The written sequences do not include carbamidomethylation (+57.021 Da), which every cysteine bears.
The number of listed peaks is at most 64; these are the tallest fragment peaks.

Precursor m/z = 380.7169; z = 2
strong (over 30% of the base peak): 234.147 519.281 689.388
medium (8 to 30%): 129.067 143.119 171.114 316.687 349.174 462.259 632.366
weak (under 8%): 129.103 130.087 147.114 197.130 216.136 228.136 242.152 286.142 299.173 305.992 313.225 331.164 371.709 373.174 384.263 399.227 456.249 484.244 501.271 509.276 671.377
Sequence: AGLGLDSK 99%
Chemical formula: C32H57N9O12
Calculated mass: 759.4127 Da
Error: +8.6 ppm
Share of listed intensity explained: 96%
Cleavages seen: 7 of 7
Protein: Sodium/hydrogen exchanger 9B2 (SLC9B2, Q86UD5)
Location: 188-195
Protein's organism: Homo sapiens
Measured neutral mass: 759.419 Da
Order not shown by the fragments: none
Marked peaks: [(129.067, "b2"), (129.103, "y1-H2O"), (130.087, "y1-NH3"), (143.119, "internal GL-CO"), (147.114, "y1"), (171.114, "internal GL"), (216.136, "y2-H2O"), (228.136, "internal GLG"), (234.147, "y2"), (242.152, "b3"), (286.142, "internal GLD"), (299.173, "b4"), (316.687, "y6(2+)"), (331.164, "y3-H2O"), (349.174, "y3"), (371.709, "prec-H2O(2+)"), (373.174, "internal GLDS"), (399.227, "internal LGLD"), (462.259, "y4"), (501.271, "y5-H2O"), (509.276, "b6-H2O"), (519.281, "y5"), (632.366, "y6"), (671.377, "y7-H2O"), (689.388, "y7")]

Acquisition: Sample origin: Homo sapiens. Cleaved with trypsin. These are HCD spectra.